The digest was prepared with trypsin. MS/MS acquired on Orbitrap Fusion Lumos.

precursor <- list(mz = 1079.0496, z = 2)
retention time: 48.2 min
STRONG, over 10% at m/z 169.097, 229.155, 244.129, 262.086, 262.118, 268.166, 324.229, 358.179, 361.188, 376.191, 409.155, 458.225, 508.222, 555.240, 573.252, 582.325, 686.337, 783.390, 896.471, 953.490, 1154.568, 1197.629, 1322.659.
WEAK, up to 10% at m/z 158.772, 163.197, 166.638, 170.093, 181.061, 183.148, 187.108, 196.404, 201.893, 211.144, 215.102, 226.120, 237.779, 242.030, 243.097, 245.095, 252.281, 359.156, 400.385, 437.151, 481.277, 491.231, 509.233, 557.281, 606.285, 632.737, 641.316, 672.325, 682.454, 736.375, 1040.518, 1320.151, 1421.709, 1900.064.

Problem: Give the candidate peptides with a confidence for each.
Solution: DVDKDPLLGSNPAVVFNM(+15.99)PL
Certainty: very strong

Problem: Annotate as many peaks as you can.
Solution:
169.097 → int(PA)
187.108 → a2
211.144 → y2-H2O
215.102 → b2
229.155 → y2
244.129 → int(DK)
245.095 → int(M(+15.99)P)
262.086 → int(NM(+15.99))
262.118 → int(FN)
268.166 → int(PAV)
324.229 → int(PLL)
358.179 → y3-H2O
359.156 → int(DKD)
361.188 → int(VFN)
376.191 → y3
409.155 → int(FNM(+15.99))
458.225 → b4
508.222 → int(VFNM(+15.99))
555.240 → b5-H2O
573.252 → b5
582.325 → int(PLLGSN)
736.375 → y6
783.390 → b7
896.471 → b8
953.490 → b9
1040.518 → b10
1154.568 → b11
1197.629 → y12-CH4SO
1322.659 → b13

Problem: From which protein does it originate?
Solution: LVIVD repeat protein (Fjoh_2960, A5FFN4), residues 161 to 180.